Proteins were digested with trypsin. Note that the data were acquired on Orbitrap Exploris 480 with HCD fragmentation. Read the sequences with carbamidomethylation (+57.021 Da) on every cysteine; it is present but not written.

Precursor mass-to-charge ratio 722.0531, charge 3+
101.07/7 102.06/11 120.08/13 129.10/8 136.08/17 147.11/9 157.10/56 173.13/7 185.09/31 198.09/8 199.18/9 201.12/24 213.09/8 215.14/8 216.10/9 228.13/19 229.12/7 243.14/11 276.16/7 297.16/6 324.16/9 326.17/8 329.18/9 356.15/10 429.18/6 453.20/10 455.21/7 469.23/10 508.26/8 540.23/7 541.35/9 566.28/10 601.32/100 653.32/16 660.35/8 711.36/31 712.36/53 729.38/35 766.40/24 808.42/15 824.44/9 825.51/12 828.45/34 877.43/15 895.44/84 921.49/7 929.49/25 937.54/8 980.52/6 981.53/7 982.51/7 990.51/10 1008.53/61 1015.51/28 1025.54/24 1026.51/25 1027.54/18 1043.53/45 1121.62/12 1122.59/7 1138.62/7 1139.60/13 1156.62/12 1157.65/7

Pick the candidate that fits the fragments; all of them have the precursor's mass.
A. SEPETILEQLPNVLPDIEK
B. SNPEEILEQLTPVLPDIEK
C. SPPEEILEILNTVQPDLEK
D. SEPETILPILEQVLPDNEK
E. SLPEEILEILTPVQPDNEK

Select C (SPPEEILEILNTVQPDLEK).

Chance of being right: 0.99
Ion assignments: 601.32 y5, 895.44 b8, 1008.53 b9, 157.10 a2, 712.36 y6-NH3, 1043.53 y9, 729.38 y6, 828.45 y7, 185.09 b2, 711.36 y6-H2O, 929.49 y8, 1026.51 y9-NH3, 201.12 TV internal, 1025.54 y9-H2O, 766.40 b7, 228.13 LN internal, 653.32 b6, 877.43 b8-H2O, 1139.60 y10-NH3, 1121.62 b10, 1156.62 y10, 102.06 imm(E), 243.14 EI internal, 469.23 PEEI internal, 453.20 PPEE internal, 356.15 PEE internal, 566.28 PPEEI internal, 990.51 b9-H2O, 216.10 NT internal, 329.18 LNT internal, 147.11 y1, 324.16 PPE internal, 326.17 PDL internal, 198.09 NT-H2O internal, 129.10 y1-H2O, 213.09 PD internal, 215.14 EI-CO internal, 455.21 PDLE internal, 540.23 b5, 101.07 imm(Q), 981.53 y17-H2O++, 1138.62 y10-H2O, 173.13 TV-CO internal, 276.16 y2, 229.12 DL internal